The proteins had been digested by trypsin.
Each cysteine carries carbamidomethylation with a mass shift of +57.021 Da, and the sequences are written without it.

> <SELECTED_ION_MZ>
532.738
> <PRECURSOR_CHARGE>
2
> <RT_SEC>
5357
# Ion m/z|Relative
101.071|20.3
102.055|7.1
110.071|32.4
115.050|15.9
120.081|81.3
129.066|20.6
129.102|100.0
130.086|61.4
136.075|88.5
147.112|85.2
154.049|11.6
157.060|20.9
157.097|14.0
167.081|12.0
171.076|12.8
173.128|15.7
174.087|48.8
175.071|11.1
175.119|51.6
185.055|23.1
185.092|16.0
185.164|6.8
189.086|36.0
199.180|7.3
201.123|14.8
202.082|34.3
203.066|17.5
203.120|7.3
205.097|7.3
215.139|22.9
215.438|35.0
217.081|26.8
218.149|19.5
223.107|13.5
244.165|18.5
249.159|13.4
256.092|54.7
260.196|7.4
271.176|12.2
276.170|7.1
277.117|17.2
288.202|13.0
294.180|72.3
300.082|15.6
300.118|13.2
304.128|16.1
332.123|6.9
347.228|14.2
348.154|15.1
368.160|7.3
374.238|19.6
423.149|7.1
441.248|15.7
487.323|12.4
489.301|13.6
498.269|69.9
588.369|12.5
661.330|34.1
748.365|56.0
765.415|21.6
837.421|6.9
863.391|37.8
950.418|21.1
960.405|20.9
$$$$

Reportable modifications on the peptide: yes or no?
No, there is none to report.

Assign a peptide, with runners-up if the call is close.
NSDSYGFFK [99%]

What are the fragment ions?
147.11 (y1), 294.18 (y2), 441.25 (y3), 498.27 (y4), 661.33 (y5), 748.37 (y6), 863.39 (y7), 950.42 (y8), 202.08 (b2), 129.10 (y1-H2O), 130.09 (y1-NH3), 276.17 (y2-H2O), 185.06 (b2-NH3), 300.08 (b3-NH3), 174.09 (a2), 175.07 (int(SD-CO)), 203.07 (int(SD)), 205.10 (int(GF)), 368.16 (int(YGF)), 423.15 (int(DSYG)), 120.08 (Imm-F), 136.08 (Imm-Y)